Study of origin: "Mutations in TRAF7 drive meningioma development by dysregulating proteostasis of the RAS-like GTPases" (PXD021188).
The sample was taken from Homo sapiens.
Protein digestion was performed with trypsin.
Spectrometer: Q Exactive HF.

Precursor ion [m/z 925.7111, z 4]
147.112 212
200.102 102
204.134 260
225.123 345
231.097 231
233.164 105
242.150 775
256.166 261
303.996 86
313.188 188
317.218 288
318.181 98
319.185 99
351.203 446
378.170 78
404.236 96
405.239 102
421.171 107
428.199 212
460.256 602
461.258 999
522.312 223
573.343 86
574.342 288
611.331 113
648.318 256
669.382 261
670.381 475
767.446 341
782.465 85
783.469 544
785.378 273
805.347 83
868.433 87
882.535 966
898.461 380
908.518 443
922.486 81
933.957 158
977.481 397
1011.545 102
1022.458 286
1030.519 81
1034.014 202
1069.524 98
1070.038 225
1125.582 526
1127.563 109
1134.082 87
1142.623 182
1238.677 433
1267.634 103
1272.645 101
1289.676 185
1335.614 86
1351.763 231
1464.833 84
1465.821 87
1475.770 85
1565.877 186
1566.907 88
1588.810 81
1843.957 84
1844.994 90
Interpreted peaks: 147.112 = y1, 313.188 = internal QAI, 428.199 = b5-H2O, 611.331 = y5, 767.446 = y6, 805.347 = b8-H2O, 868.433 = y14^2+, 933.957 = y15^2+, 977.481 = y16^2+, 1022.458 = b10, 1034.014 = y17^2+, 1069.524 = y18^2+, 1125.582 = y9-NH3, 1142.623 = y9, 1272.645 = y10-NH3, 1289.676 = y10, 1335.614 = b13, 1588.810 = y13
Rank 1: GMGTVTFEQAIEAVQAISMFNGQFLFDRPMHVK
Certainty: good, 90%
Mods: none
Chemical formula: C166H255N43O47S3
Precursor error: +2.8 ppm
Intensity explained: 24%
Bonds covered: 13 of 32
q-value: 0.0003
Protein: Myelin expression factor 2 (MYEF2, Q9P2K5)
Organism: Homo sapiens
Neutral mass: 3698.815 Da
Order not shown by the fragments: G1-A10, I11-A13, V14-Q15, N21-Q23, L25-D27, P29-V32